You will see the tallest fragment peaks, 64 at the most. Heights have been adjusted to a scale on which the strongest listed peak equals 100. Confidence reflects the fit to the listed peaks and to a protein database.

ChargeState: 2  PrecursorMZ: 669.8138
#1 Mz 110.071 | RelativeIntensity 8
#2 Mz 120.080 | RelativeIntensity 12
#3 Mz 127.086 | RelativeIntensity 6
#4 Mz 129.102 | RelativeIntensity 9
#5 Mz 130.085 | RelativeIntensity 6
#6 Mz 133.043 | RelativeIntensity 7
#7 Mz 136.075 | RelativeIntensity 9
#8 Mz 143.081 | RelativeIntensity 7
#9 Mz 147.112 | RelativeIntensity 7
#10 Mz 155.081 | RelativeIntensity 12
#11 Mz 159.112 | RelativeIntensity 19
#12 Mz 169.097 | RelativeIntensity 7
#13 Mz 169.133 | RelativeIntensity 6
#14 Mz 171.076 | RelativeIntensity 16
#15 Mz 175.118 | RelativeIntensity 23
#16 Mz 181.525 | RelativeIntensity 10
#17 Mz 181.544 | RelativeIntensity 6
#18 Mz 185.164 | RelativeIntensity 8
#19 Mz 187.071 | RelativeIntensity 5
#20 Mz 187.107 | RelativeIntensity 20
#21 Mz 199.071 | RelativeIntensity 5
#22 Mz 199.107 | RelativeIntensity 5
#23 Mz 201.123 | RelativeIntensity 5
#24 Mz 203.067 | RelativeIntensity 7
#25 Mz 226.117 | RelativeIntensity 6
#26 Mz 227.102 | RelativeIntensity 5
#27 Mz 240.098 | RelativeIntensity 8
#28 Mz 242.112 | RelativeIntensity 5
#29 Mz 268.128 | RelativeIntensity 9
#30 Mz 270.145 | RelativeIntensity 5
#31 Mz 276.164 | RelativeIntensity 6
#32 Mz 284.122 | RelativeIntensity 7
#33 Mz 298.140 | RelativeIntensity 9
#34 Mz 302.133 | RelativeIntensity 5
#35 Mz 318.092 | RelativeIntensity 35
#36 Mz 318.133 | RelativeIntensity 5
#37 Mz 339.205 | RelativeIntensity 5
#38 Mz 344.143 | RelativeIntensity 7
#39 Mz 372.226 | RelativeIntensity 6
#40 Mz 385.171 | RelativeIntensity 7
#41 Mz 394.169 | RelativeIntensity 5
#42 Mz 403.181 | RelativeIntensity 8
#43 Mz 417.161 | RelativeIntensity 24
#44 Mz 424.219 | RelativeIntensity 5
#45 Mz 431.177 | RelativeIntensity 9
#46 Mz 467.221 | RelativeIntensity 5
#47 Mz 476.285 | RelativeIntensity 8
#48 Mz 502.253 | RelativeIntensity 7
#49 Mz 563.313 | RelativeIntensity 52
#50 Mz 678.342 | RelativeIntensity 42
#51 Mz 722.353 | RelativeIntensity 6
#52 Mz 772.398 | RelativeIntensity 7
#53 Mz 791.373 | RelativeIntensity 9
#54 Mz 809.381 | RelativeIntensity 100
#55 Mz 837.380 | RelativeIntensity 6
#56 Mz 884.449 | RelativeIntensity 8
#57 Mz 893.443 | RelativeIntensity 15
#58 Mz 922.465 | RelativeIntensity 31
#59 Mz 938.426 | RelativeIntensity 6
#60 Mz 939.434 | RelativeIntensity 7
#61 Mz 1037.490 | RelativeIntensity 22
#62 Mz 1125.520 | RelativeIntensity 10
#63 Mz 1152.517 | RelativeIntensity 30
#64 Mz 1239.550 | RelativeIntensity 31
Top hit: VSDDIMDSSLTR, probability 99%
Share of listed intensity explained: 63%; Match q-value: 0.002; From protein: Farnesyl pyrophosphate synthase (Fdps, Q920E5); Protein positions: 101-112; Termini: one end was not made by the enzyme; Residues the ladder does not order: S9-L10
Ion assignments:
y1	175.118
y2	276.164
y4	476.285
y5	563.313
y6	678.342
y7	809.381
y8	922.465
y9	1037.490
y10	1152.517
y11	1239.550
b2	187.107
b3	302.133
b4	417.161
y3-NH3	372.226
y7-H2O	791.373
b2-H2O	169.097
b3-H2O	284.122
a2	159.112
int SL	201.123
int SD	203.067
int SDD	318.092
int DDI	344.143
int DSSL	403.181
int SDDI	431.177

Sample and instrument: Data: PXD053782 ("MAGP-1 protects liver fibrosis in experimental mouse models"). Origin (species): Mus musculus. The protease here was trypsin. Measured on LTQ Orbitrap Elite (HCD).